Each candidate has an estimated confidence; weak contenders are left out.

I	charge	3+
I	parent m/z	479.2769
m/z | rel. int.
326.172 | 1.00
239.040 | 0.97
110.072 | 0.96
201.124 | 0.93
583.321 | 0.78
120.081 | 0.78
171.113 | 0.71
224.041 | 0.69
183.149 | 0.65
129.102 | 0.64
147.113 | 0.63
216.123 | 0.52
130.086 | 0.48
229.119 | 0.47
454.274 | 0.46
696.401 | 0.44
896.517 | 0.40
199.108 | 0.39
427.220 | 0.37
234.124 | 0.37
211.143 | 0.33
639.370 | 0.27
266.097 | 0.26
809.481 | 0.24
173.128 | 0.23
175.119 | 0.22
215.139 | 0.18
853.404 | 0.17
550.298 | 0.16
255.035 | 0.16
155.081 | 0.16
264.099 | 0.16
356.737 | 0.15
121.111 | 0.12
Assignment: TPLDISIIEHAVK
How sure: confident
PTMs: none; Calculated monoisotopic mass: 1434.8082 Da; Bonds covered: 8 of 12; Protein match: Dynamin-like protein A (dynA, P54159); Protein's organism: Bacillus subtilis; Measured neutral mass: 1434.809 Da; Order not shown by the fragments: T1-P2, L3-D4, H10-V12
What each peak is: 110.072 = imm H, 129.102 = y1-H2O, 130.086 = y1-NH3, 147.113 = y1, 171.113 = a2, 199.108 = b2, 326.172 = internal PLD, 427.220 = b4, 454.274 = y4, 583.321 = y5, 639.370 = internal PLDISI, 696.401 = y6, 809.481 = y7, 896.517 = y8

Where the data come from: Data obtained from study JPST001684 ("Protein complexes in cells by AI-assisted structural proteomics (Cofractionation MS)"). The sample was prepared from Bacillus subtilis subsp. subtilis str. 168. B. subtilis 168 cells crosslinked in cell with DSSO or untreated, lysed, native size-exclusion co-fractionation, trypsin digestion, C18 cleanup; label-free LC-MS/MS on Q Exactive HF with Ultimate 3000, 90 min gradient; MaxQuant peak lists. Protein cleavage by trypsin.